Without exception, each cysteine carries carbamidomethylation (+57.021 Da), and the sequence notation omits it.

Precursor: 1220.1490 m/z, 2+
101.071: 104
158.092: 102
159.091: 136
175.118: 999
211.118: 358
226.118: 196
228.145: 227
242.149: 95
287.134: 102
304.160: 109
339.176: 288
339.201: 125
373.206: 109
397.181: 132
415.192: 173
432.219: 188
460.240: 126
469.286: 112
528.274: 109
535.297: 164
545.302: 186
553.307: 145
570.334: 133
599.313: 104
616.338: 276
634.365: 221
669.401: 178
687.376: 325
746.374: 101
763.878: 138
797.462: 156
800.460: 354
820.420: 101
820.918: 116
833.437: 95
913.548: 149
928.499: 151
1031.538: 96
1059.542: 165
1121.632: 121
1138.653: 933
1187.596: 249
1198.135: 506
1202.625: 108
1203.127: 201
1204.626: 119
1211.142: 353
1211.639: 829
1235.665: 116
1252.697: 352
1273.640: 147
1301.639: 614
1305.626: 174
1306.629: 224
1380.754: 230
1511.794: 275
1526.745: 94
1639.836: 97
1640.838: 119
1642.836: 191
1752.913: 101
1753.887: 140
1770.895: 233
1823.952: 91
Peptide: ARQLTVQMMQNPQILAALQER
Confidence in the match: 99%
Alternatives: nothing close
PTMs: none
Molecular formula: C103H179N33O31S2
Precursor error: -2.1 ppm
Source protein: Nucleosome assembly protein 1-like 1 (NAP1L1, P55209)
Residues: 35-55
Organism: Homo sapiens
Neutral mass: 2438.283 Da
Annotated peaks:
101.071: 104 immonium Q
158.092: 102 y1-NH3
159.091: 136 ?
175.118: 999 y1
211.118: 358 b2-NH3
226.118: 196 int(PQ)
228.145: 227 b2
242.149: 95 int(QL)
287.134: 102 y2-NH3
304.160: 109 y2
339.176: 288 b3-NH3
339.201: 125 int(PQI)
373.206: 109 ?
397.181: 132 ?
415.192: 173 y3-NH3
432.219: 188 y3
460.240: 126 ?
469.286: 112 b4
528.274: 109 y4-NH3
535.297: 164 ?
545.302: 186 y4
553.307: 145 b5-NH3
570.334: 133 b5
599.313: 104 y5-NH3
616.338: 276 y5
634.365: 221 ?
669.401: 178 b6
687.376: 325 y6
746.374: 101 ?
763.878: 138 b13++
797.462: 156 b7
800.460: 354 y7
820.420: 101 b14++
820.918: 116 b14++ M+1
833.437: 95 ?
913.548: 149 y8
928.499: 151 b8
1031.538: 96 a9
1059.542: 165 b9
1121.632: 121 y10-NH3
1138.653: 933 y10
1187.596: 249 b10
1198.135: 506 ?
1202.625: 108 ?
1203.127: 201 ?
1204.626: 119 ?
1211.142: 353 precursor-H2O++
1211.639: 829 precursor-NH3++
1235.665: 116 y11-NH3
1252.697: 352 y11
1273.640: 147 a11
1301.639: 614 b11
1305.626: 174 ?
1306.629: 224 ?
1380.754: 230 y12
1511.794: 275 y13
1526.745: 94 b13
1639.836: 97 b14
1640.838: 119 b14 M+1
1642.836: 191 y14
1752.913: 101 b15
1753.887: 140 ?
1770.895: 233 y15
1823.952: 91 b16

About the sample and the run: Organism: Homo sapiens. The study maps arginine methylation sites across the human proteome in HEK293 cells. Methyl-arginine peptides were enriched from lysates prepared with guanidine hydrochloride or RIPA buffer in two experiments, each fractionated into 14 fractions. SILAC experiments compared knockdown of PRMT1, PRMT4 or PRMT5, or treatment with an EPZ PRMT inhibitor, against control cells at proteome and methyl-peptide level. Conditions of this sample: strain: HEK293; material: cells; extract: total proteome; method: SILAC labelling; fraction: 12. enzyme=trypsin. MS/MS fragmentation: HCD.